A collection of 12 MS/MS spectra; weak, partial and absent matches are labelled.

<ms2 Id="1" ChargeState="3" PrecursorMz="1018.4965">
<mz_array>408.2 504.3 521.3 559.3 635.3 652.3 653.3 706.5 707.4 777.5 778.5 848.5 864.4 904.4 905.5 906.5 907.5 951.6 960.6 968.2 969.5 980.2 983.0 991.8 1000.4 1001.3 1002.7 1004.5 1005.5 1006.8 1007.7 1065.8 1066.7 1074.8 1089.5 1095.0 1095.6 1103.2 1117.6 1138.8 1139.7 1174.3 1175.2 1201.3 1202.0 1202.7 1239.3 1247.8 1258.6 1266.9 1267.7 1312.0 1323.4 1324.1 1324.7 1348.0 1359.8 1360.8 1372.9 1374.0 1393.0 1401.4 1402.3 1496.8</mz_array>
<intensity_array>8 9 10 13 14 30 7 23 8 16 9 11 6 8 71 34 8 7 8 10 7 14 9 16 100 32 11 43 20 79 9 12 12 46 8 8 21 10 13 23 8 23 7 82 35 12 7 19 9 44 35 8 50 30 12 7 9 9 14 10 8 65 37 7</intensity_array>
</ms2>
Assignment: NHGVIMPDANKENC(cam)LNQLVGAAFGAAGQR as its M+1 isotope
Match probability: 0.55
Alternatives: NHGVIMPDANKEN(deam)C(cam)LNQLVGAAFGAAGQR, 0.10; NHGVIMPDANKENC(cam)LNQ(deam)LVGAAFGAAGQR, 0.10; NHGVIMPDAN(deam)KENC(cam)LNQLVGAAFGAAGQR, 0.05; something unlisted, 0.20
Peak identities (top candidate):
  1201.3 y23++
  905.5 y10+
  1401.4 y27++
  1323.4 y25++
  1074.8 b19++
  1266.9 y24++
  1004.5 y11+
  906.5 y10+ iso1
  652.3 b6+
  1174.3 b22++
  706.5 y7+
  1138.8 b21++
  1005.5 y11+ iso1
  1247.8 b23++
  777.5 y8+
  980.2 y28+++
  635.3 b6-NH3+
  1372.9 y26++
  1117.6 y12+
  559.3 y6+
  1002.7 y19++
  848.5 y9+
  1103.2 b20++
  521.3 b5+
  1360.8 y14+ iso1
  504.3 b5-NH3+
  778.5 y8+ iso1
  1359.8 y14+
  1312.0 b25++
  1095.0 y21++
  408.2 b4+
  707.4 y7+ iso1
  904.4 b16++
  653.3 b6+ iso1
  864.4 b8+

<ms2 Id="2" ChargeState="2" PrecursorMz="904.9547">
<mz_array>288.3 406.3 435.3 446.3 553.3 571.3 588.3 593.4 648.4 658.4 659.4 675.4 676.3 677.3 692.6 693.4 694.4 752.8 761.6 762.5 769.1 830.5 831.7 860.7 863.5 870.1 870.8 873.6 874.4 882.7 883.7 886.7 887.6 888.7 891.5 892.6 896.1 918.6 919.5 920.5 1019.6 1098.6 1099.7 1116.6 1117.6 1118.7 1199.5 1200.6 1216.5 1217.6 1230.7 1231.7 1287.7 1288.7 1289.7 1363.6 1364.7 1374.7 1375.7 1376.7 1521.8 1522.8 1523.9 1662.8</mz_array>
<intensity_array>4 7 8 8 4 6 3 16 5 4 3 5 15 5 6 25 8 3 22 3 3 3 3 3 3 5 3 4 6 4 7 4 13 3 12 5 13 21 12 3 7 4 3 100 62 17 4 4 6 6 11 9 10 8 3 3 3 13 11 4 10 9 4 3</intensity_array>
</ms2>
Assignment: C(pam)IFSGNPTPEVFWLK
Match probability: 0.75
Alternatives: something unlisted, 0.25
Peak identities:
  1116.6 y9+
  693.4 b6+
  761.6 y13++
  918.6 y7+
  593.4 y4+
  676.3 b6-NH3+
  896.1 p-H2O++
  1374.7 y12+
  891.5 b8+
  919.5 y7+ iso1
  1230.7 y10+
  1375.7 y12+ iso1
  1521.8 y13+
  1287.7 y11+
  1522.8 y13+ iso1
  1231.7 y10+ iso1
  446.3 y3+
  1288.7 y11+ iso1
  435.3 b3+
  694.4 b6+ iso1
  1019.6 y8+
  874.4 b8-NH3+
  1216.5 b11+
  692.6 y5+
  1217.6 b11+ iso1
  675.4 b6-H2O+
  892.6 b8+ iso1
  677.3 b6-NH3+ iso1
  1098.6 y9-H2O+
  1199.5 b11-NH3+
  1200.6 b11-NH3+ iso1
  288.3 b2+
  1363.6 b12+
  1662.8 b14+
  1364.7 b12+ iso1
  863.5 a8+

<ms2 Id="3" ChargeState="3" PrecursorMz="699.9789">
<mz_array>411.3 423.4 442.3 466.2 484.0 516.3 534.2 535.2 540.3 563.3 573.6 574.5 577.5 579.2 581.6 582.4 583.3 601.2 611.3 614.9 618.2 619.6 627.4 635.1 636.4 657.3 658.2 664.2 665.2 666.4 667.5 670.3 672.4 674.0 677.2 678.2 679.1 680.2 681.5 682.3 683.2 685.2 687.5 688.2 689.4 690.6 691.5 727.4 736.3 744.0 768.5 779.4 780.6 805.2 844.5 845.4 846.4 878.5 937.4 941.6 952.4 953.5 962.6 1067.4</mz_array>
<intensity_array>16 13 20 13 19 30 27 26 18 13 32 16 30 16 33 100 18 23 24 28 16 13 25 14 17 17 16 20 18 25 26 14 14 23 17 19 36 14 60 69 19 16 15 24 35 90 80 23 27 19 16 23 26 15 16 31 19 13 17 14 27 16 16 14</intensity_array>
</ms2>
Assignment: RFPGYDSEN(deam)GEFSAEVHR
Match probability: 0.65
Alternatives: something unlisted, 0.35
Peak identities:
  681.5 y12++
  573.6 y10++
  845.4 y7+
  516.3 y9++
  534.2 b9++
  736.3 b6+
  952.4 b8+
  627.4 b11++
  611.3 y5+
  846.4 y7+ iso1
  540.3 y4+
  962.6 b17++ or y17-H2O++
  411.3 y3+
  844.5 b15++
  953.5 b8+ iso1
  1067.4 b9+

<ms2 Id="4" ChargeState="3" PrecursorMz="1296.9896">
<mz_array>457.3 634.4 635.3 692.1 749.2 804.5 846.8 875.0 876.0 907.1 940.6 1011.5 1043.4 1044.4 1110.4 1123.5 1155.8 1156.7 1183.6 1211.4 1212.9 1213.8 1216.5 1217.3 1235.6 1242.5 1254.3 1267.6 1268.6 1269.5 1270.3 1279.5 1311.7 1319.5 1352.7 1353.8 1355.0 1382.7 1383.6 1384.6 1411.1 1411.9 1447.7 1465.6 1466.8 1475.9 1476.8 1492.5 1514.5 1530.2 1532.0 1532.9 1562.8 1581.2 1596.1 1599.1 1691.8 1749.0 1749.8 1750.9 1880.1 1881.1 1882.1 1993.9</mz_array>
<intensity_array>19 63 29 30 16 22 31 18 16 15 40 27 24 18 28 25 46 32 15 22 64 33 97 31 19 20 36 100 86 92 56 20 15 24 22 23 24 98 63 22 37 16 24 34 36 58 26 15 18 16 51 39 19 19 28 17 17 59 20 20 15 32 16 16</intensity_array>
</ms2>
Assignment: ELPDEDKIELAVINPAYVMGPVIN(deam)GSMSTSSEVVKR
Match probability: 0.90
Modifications: deamidation on N24
Precursor mass error: -1.7 ppm
Bonds covered: 14 of 35
Peak identities:
  1267.6 y12+
  1382.7 y13+
  1216.5 y34+++
  1269.5 y24++
  1268.6 y12+ iso1
  1212.9 y23++
  1383.6 y13+ iso1
  634.4 y12++
  1749.0 y17+
  1532.0 y29++
  1155.8 y22++
  940.6 b8+ or y18++
  1411.1 y27++
  1254.3 b23++ or y35+++
  1465.6 b13+
  846.8 y24+++ or y16++
  692.1 y13++
  1596.1 y30++
  1123.5 y10+
  1447.7 b13-H2O+
  804.5 y7+
  1352.7 b12+
  1749.8 y17+ iso1
  1235.6 b11-H2O+
  1562.8 b14-NH3+
  1691.8 y16+
  1311.7 b24++
  1880.1 y18+

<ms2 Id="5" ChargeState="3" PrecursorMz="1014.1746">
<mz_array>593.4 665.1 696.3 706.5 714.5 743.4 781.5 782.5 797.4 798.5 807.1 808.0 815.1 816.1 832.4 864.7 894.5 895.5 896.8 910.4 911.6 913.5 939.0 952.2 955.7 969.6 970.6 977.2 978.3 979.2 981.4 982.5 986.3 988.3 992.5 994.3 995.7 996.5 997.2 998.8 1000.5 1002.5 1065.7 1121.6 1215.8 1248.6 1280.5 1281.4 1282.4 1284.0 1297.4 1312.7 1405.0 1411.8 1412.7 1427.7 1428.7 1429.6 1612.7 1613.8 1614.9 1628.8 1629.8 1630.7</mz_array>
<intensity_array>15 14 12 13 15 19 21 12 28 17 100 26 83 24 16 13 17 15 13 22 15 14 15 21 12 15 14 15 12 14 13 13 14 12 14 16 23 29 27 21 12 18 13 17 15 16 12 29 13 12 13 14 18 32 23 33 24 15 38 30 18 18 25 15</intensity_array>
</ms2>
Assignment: TEGKPTEPM(ox)DILVPSFC(cam)NIIGMLFTGR as its M+1 isotope
Match probability: 0.75
Alternatives: TEGKPTEPMDILVPSFC(cam)NIIGM(ox)LFTGR as its M+1 isotope, 0.25
Peak identities (top candidate):
  807.1 y14++
  1612.7 y14+
  1427.7 b13+
  1613.8 y14+ iso1
  781.5 y7+
  743.4 b7+
  1405.0 b25++ or y25++
  1121.6 y10+
  894.5 y8+
  593.4 y5+
  969.6 y17++
  714.5 b13++
  665.1 b12++
  1312.7 y23++
  782.5 y7+ iso1
  1280.5 b23++

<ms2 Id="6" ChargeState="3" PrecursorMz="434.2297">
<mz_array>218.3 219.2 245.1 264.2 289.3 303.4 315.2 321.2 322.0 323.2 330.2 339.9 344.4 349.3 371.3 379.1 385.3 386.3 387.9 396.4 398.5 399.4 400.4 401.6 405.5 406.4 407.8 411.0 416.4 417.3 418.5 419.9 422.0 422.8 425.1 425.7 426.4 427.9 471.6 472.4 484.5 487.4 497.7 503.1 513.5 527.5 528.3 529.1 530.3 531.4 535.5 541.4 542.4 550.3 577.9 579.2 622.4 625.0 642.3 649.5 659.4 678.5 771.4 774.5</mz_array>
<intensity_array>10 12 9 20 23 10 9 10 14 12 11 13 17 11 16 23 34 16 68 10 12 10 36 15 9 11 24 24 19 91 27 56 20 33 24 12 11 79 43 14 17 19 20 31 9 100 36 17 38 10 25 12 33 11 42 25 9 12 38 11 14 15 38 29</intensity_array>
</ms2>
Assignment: AQDIVDEIQAAK
Match probability: 0.99
Modifications: none
Precursor mass error: +0.2 ppm
Bonds covered: 8 of 11
Termini: one end was not made by the enzyme
Peak identities:
  527.5 b5+
  417.3 y4+
  387.9 y7++
  577.9 b11++
  530.3 y5+
  771.4 b7+
  642.3 b6+
  542.4 b10++
  774.5 y7+
  418.5 y4+ iso1
  289.3 y3+
  659.4 y6+
  330.2 y6++
  218.3 y2+
  531.4 y5+ iso1
  315.2 b3+

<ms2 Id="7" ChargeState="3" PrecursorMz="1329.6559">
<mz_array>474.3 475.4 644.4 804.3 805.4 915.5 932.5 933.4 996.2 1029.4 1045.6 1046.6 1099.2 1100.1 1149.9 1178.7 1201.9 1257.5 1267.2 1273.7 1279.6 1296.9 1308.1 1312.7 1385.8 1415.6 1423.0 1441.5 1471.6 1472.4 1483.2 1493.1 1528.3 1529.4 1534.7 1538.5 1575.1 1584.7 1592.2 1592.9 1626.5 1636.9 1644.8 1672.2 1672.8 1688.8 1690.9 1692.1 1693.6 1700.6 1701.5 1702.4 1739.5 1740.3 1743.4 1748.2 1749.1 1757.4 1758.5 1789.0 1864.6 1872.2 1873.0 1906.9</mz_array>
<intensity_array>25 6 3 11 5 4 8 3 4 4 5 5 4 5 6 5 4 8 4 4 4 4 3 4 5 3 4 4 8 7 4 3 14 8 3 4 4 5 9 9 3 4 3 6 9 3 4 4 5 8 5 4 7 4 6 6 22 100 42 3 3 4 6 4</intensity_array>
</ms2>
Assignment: LHGIPESSVSAVC(cam)SFEDIQAAVDTTVQ(deam)VLQC(cam)GIPMAR
Match probability: 0.70
Alternatives: LHGIPESSVSAVC(cam)SFEDIQ(deam)AAVDTTVQVLQC(cam)GIPMAR, 0.05; something unlisted, 0.25
Peak identities (top candidate):
  1757.4 b33++
  474.3 y4+
  1528.3 b29++
  804.3 y7+
  1592.2 b30++
  932.5 y8+
  475.4 y4+ iso1
  805.4 y7+ iso1
  1045.6 y9+
  1100.1 b21++
  1906.9 b36++
  915.5 y8-NH3+
  1273.7 y11+
  933.4 y8+ iso1
  1789.0 y16+
  1308.1 b25++
  644.4 y6+

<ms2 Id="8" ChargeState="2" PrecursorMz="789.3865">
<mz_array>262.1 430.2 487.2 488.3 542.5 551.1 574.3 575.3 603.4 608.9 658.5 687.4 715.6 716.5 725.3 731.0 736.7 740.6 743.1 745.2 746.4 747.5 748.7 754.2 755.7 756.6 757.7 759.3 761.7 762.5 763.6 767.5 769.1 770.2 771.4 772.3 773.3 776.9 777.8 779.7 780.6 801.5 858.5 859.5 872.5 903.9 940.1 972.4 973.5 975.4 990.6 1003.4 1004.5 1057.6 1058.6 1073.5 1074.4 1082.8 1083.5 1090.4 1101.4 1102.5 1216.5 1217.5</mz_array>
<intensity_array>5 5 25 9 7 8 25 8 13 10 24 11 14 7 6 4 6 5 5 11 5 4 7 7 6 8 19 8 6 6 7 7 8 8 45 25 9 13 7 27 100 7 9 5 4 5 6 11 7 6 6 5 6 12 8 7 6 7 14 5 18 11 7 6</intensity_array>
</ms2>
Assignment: FNVDENGNLSPSKR as its M+1 isotope
Match probability: 0.95
Modifications: none
Bonds covered: 10 of 13
Peak identities:
  779.7 p-H2O++
  487.2 y4+
  574.3 y5+
  658.5 y12++
  1101.4 y10+
  1083.5 y10-H2O+
  715.6 y13++
  687.4 y6+
  1102.5 y10+ iso1
  972.4 y9+
  608.9 y11++
  858.5 y8+
  488.3 y4+ iso1
  759.3 b7-NH3+
  575.3 y5+ iso1
  1073.5 b10-NH3+
  973.5 y9+ iso1
  1216.5 y11+
  801.5 y7+
  1217.5 y11+ iso1
  1074.4 b10-NH3+ iso1
  1003.4 b9+
  859.5 y8+ iso1
  262.1 b2+
  1090.4 b10+

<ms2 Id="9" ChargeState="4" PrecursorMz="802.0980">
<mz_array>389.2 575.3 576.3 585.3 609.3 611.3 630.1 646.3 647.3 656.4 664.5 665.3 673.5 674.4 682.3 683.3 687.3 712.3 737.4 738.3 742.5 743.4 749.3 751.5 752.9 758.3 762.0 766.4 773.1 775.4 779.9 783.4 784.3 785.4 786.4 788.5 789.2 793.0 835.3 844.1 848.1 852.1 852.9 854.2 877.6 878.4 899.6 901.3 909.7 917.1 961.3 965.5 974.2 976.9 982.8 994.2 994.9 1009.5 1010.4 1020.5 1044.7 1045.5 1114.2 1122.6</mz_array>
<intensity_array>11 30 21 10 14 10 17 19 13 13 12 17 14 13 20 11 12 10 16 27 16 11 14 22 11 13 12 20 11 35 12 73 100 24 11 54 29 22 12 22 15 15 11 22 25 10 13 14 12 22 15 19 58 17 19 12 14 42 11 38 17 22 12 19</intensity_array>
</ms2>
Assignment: GKEEGEEN(deam)DQAANEQTEQKQGEEAANENK
Match probability: 0.30
Alternatives: GKEEGEENDQAAN(deam)EQTEQKQGEEAANENK, 0.20; GKEEGEENDQ(deam)AANEQTEQKQGEEAANENK, 0.15; GKEEGEENDQAANEQTEQKQGEEAANENK as its M+1 isotope, 0.10; something unlisted, 0.25
Peak identities (top candidate):
  974.2 y17++
  788.5 y14++
  1009.5 y18++
  1020.5 b28+++
  775.4 y7+
  575.3 y5+
  917.1 y16++
  646.3 y6+
  961.3 y9+
  994.9 b18++
  673.5 y12++ or y18+++
  687.3 b13++

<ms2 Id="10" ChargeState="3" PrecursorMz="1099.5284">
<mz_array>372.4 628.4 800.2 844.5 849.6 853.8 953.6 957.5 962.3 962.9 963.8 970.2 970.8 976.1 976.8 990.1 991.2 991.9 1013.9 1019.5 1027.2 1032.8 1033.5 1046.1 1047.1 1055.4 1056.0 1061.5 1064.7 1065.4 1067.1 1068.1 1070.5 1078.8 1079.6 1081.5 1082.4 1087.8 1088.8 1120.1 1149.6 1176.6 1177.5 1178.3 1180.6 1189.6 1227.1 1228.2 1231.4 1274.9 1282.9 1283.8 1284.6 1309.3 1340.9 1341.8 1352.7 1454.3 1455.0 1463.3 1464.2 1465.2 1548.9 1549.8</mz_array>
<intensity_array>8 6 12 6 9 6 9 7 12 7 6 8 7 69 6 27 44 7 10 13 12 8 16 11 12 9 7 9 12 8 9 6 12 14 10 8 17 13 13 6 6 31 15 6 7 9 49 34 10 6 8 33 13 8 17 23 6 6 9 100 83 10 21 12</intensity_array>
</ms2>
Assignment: TVGNPFDLTNEQGPQVDQEQ(deam)TDKIMSYIK
Match probability: 0.30
Alternatives: TVGNPFDLTNEQGPQVDQ(deam)EQTDKIMSYIK, 0.15; TVGNPFDLTNEQGPQ(deam)VDQEQTDKIMSYIK, 0.15; TVGNPFDLTN(deam)EQGPQVDQEQTDKIMSYIK, 0.10; something unlisted, 0.30
Peak identities (top candidate):
  1463.3 y25++
  976.1 y25+++
  1227.1 y21++
  991.2 y17++
  1283.8 y22++
  1176.6 y20++
  1548.9 y27++
  800.2 b15++ or y13++
  962.3 b18-H2O++ or y16++
  1046.1 y18-H2O++
  1013.9 y26+++
  953.6 y16-H2O++
  1055.4 y18++
  849.6 b16++
  1081.5 y9-NH3+
  372.4 b4+
  1032.8 y27+++
  970.8 b18++
  1454.3 y25-H2O++
  844.5 b8+

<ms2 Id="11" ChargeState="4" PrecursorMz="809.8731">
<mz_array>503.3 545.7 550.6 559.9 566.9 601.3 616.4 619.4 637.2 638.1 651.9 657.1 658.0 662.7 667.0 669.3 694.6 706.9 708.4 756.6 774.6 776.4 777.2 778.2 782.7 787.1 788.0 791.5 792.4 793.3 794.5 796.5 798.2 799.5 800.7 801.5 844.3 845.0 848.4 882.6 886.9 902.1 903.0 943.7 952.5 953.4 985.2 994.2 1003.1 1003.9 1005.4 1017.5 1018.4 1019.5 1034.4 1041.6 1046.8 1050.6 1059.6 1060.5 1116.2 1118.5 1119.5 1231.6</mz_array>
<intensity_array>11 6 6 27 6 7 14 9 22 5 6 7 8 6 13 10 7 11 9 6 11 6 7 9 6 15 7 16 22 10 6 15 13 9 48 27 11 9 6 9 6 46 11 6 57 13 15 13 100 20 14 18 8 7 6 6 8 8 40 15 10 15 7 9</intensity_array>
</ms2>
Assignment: VSGM(ox)TVREEIITTDDEDTSNNNSVSGSHPK as its M+1 isotope
Match probability: 0.90
Modifications: oxidation on M4
Bonds covered: 9 of 29
Peak identities:
  1003.1 y19++
  952.5 y18++
  902.1 y17++
  1059.6 y20++
  559.9 b10++
  1118.5 b10+
  787.1 y15++
  1005.4 b9+
  616.4 b11++
  798.2 y8+
  667.0 b12++
  844.3 y16++
  503.3 b9++
  706.9 y20+++
  1116.2 y21++
  882.6 y24+++
  1231.6 b11+
  1119.5 b10+ iso1
  848.4 a8+

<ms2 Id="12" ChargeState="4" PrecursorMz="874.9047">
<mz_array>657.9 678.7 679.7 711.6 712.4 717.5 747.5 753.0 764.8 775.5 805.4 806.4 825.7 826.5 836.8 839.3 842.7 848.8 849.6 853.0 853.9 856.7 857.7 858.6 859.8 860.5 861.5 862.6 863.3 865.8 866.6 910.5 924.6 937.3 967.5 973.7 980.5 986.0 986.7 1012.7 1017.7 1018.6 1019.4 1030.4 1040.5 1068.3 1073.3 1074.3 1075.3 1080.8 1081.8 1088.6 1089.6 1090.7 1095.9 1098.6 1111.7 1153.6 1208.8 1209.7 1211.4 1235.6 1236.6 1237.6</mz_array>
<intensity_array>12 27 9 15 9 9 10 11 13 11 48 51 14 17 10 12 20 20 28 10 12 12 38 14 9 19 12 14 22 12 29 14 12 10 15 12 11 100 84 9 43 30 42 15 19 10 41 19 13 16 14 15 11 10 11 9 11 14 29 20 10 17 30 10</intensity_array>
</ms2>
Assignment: YDYVGQLLKPGEVPHDYTDTEDENPEKSEK as its M+1 isotope
Match probability: 0.70
Alternatives: YDYVGQLLKPGEVPHDYTDTEDEN(deam)PEKSEK, 0.10; YDYVGQ(deam)LLKPGEVPHDYTDTEDENPEKSEK, 0.05; something unlisted, 0.15
Peak identities (top candidate):
  986.0 y26+++
  806.4 y21+++
  1017.7 y17++
  1073.3 y28+++
  1208.8 y21++
  839.3 b7+
  1211.4 b21++
  717.5 y6+

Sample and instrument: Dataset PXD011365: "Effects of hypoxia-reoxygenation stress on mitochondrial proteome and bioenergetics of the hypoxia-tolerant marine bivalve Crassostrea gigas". organism=Magallana gigas. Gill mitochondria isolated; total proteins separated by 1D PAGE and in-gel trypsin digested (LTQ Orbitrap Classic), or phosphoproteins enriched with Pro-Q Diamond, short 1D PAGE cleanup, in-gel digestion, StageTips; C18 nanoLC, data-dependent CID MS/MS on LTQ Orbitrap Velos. The protein sample was treated with trypsin for digestion. Fragments were measured at unit resolution, so match them within 0.5 m/z.